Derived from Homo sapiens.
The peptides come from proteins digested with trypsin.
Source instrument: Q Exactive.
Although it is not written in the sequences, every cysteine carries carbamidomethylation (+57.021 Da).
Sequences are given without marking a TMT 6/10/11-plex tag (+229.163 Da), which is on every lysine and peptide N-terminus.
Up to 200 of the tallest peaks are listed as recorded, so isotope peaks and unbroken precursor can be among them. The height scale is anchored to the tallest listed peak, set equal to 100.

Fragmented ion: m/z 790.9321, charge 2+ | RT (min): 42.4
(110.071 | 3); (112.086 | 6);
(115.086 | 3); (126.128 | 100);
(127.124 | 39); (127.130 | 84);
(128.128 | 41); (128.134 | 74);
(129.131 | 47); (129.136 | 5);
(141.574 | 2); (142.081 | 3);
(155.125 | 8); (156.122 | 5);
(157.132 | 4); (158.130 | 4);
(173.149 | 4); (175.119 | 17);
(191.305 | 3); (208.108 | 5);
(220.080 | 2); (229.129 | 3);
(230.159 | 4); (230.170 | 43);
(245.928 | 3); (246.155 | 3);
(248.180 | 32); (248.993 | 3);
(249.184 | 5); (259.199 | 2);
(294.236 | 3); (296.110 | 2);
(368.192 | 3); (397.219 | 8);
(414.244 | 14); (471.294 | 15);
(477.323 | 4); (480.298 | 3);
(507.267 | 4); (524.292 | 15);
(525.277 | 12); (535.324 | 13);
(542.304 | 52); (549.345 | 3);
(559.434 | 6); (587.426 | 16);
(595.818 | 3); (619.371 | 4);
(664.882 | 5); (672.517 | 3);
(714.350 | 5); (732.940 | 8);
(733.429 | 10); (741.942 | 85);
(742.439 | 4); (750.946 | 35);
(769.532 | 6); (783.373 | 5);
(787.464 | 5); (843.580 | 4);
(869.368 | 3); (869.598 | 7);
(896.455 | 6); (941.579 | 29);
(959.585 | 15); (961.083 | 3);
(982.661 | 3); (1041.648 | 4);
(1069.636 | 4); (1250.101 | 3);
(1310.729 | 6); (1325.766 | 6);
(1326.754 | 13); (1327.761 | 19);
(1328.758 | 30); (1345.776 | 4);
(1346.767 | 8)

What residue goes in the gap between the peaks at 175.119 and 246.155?
The gap amounts to 71.036; the matching residue is alanine (A) at residue mass 71.037.

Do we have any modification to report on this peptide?
Yes, as follows: phosphorylation on S3.

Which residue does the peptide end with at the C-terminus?
Arginine, R.

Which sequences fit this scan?
- KLS[+79.9663]GDQPAAR: secure

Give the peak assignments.
112.086 [imm. R-NH3] | 126.128 [reporter] | 127.124 [reporter] | 127.130 [reporter] | 128.128 [reporter] | 128.134 [reporter] | 129.131 [reporter] | 129.136 [reporter] | 175.119 [y(1)+] | 229.129 [y(2)-NH3+] | 230.170 [cleaved tag] | 246.155 [y(2)+] | 368.192 [internal QPAA] | 397.219 [y(4)-NH3+] | 414.244 [y(4)+] | 471.294 [b(5)-H3PO4++] | 525.277 [y(5)-NH3+] | 535.324 [b(6)-H3PO4++] | 542.304 [y(5)+] | 559.434 [a(1)+] | 587.426 [b(1)+] | 619.371 [b(8)-H3PO4++] | 672.517 [a(2)+] | 714.350 [y(7)+] | 741.942 [prec-H3PO4++] | 742.439 [prec-H3PO4++ isotope] | 769.532 [b(3)-H3PO4+] | 783.373 [y(8)-H3PO4+] | 896.455 [y(9)-H3PO4+] | 941.579 [b(5)-H3PO4+] | 1069.636 [b(6)-H3PO4+]

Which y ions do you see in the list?
y1, y2, y4, y5 and y7.

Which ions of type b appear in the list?
b1.

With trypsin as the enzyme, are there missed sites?
1: after K1.